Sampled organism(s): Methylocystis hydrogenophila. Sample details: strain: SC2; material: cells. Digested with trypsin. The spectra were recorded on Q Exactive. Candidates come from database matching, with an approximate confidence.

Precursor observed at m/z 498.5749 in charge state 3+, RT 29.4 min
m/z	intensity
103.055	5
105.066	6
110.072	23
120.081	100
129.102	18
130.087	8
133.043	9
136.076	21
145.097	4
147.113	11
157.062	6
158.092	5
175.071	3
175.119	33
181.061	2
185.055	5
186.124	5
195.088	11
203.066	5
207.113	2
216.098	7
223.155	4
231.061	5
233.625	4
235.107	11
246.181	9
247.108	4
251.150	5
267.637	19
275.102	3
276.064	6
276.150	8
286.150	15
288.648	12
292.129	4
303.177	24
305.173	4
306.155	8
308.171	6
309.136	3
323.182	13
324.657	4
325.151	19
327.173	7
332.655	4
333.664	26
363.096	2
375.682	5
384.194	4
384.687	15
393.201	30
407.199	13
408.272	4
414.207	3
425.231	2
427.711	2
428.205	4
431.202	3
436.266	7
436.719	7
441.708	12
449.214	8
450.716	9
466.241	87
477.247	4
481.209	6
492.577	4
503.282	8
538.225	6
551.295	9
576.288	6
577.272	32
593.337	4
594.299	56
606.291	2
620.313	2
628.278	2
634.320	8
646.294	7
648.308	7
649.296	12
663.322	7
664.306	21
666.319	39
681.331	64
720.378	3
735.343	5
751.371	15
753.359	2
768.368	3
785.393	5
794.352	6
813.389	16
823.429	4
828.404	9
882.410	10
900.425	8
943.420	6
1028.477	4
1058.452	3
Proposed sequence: KGHIDDFSQYQR (confidence 99%)
PTMs: none | Precursor error: -2.0 ppm | Intensity explained: 76% | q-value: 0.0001 | Measured neutral mass: 1492.703 Da | Order not fixed by the main ion series: K1-G2
Assigned peaks:
120.081  imm(F)
466.241  y3
681.331  y5
594.299  y4
666.319  b6
175.119  y1
577.272  y4-NH3
333.664  b6++
303.177  y2
110.072  imm(H)
664.306  y5-NH3
136.076  imm(Y)
325.151  b6-NH3++
267.637  b5-NH3++
813.389  b7
286.150  y2-NH3
323.182  b3
407.199  b7++
649.296  b6-NH3
441.708  b8-H2O++
235.107  FS internal
195.088  GH internal
882.410  b8-H2O
828.404  y6
450.716  b8++
551.295  b5
306.155  b3-NH3
900.425  b8
276.150  b5++
449.214  y3-NH3
436.266  b4
663.322  y5-H2O
646.294  y10-NH3++
648.308  b6-H2O
216.098  SQ internal
576.288  y4-H2O
308.171  GHI internal
943.420  y7
785.393  a7
251.150  HI internal
158.092  y1-NH3
203.066  DD-CO internal
231.061  DD internal
186.124  b2
324.657  b6-H2O++
332.655  y5-NH3++
1028.477  b9
292.129  QY internal
408.272  a4
305.173  b3-H2O
223.155  HI-CO internal
233.625  y3++
492.577  p-H2O+++
1058.452  y8
207.113  FS-CO internal